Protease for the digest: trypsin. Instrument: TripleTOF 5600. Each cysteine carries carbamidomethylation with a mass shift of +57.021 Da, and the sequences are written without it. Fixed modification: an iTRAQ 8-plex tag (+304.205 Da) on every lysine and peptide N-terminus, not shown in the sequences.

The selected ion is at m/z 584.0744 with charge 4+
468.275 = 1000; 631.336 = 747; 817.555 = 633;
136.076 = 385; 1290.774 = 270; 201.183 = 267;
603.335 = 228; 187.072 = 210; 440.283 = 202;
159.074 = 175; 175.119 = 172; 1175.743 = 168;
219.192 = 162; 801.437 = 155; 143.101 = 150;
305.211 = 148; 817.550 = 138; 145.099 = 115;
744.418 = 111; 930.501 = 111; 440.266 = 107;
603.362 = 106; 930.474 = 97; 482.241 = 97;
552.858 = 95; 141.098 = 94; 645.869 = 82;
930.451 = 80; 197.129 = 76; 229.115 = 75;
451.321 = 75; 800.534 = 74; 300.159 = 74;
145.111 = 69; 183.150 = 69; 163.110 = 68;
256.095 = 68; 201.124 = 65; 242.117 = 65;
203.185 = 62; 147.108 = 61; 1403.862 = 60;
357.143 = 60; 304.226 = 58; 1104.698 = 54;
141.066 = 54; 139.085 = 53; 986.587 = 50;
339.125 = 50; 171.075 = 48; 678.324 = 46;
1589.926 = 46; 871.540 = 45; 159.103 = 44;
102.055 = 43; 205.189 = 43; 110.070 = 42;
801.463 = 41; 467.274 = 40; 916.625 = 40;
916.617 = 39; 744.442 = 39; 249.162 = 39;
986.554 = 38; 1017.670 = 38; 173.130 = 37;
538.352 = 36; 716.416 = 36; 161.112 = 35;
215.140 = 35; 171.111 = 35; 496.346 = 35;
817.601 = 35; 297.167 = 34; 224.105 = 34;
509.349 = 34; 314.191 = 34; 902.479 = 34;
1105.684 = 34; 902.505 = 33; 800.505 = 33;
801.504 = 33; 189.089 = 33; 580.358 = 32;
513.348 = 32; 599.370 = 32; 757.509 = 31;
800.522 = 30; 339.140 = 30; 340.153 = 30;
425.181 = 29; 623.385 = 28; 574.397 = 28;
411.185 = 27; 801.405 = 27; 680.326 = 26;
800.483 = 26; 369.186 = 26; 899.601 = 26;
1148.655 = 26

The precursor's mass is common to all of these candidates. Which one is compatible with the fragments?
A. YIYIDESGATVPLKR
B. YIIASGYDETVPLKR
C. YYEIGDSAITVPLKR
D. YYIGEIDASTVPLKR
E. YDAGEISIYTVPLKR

Answer: D
Count the b and y ions that match: 8 for A, 6 for B, 9 for C, 16 for D and 6 for E.

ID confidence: firm, 99%
Annotated peaks:
175.119 → y1
817.555 → y4
916.625 → y5
1017.670 → y6
509.349 → y6^2
1104.698 → y7
552.858 → y7^2
1175.743 → y8
1290.774 → y9
1403.862 → y10
1589.926 → y12
467.274 → y14^4
468.275 → b1
631.336 → b2
744.418 → b3
801.437 → b4
930.474 → b5
800.534 → y4-NH3
899.601 → y5-NH3
440.283 → a1
603.335 → a2
716.416 → a3
141.066 → AS-H2O internal
159.074 → AS internal
171.075 → ST-H2O internal
171.111 → IG internal
173.130 → TV-CO internal
187.072 → GE internal
189.089 → ST internal
197.129 → VP internal
201.124 → TV internal
102.055 → immonium E
136.076 → immonium Y
305.211 → cleaved tag